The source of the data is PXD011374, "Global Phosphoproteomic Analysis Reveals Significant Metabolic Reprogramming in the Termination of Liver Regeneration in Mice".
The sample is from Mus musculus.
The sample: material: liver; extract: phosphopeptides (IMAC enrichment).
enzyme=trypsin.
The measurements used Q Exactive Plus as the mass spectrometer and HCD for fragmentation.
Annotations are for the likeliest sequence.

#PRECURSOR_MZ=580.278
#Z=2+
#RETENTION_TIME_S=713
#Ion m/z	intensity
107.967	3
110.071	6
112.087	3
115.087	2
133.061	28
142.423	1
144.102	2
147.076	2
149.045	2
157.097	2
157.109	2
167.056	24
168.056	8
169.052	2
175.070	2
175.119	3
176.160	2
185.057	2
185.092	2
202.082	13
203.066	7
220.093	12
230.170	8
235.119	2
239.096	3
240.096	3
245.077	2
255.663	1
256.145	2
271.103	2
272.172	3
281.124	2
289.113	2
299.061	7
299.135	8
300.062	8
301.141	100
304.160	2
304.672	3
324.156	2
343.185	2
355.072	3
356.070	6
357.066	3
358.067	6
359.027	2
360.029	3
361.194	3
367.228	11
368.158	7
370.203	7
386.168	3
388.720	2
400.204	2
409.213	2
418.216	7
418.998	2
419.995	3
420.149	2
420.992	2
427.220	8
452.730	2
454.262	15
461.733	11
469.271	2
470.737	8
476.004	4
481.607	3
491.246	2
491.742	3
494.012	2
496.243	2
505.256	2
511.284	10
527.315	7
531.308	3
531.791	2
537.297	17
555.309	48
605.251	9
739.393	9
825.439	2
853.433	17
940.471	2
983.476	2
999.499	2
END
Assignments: immonium H (110.071) | y1 (133.061) | int SS-CO (147.076) | int PS-CO (157.097) | int SS (175.070) | int PS (185.092) | y2-H2O (202.082) | y2-NH3 (203.066) | y2 (220.093) | tag ion (230.170) | int PSN-H2O (281.124) | y3-H2O (289.113) | int PSN (299.135) | b5-H2O²⁺ (361.194) | b1 (367.228) | b5²⁺ (370.203) | int PSNS (386.168) | b6-H2O²⁺ (418.216) | b6²⁺ (427.220) | b2 (454.262) | b7-H2O²⁺ (461.733) | b7²⁺ (470.737) | b8-H2O²⁺ (505.256) | a3 (527.315) | b3-H2O (537.297) | b3 (555.309) | y6 (605.251) | b5 (739.393) | a6 (825.439) | b6 (853.433) | b7 (940.471)
Candidates:
1. [+229.1629]-HSTPSNSSN (99%)
Modifications: a TMT 6/10/11-plex tag on the N-terminus; Chemical formula: C43[13C]4H75N14[15N]O19; Calculated monoisotopic mass: 1158.5468 Da; Explained intensity: 50%; Bonds covered: 7 of 8; Source protein: Serine/threonine-protein kinase MRCK beta (Cdc42bpb, Q7TT50); Peptide ends: one end was not made by the enzyme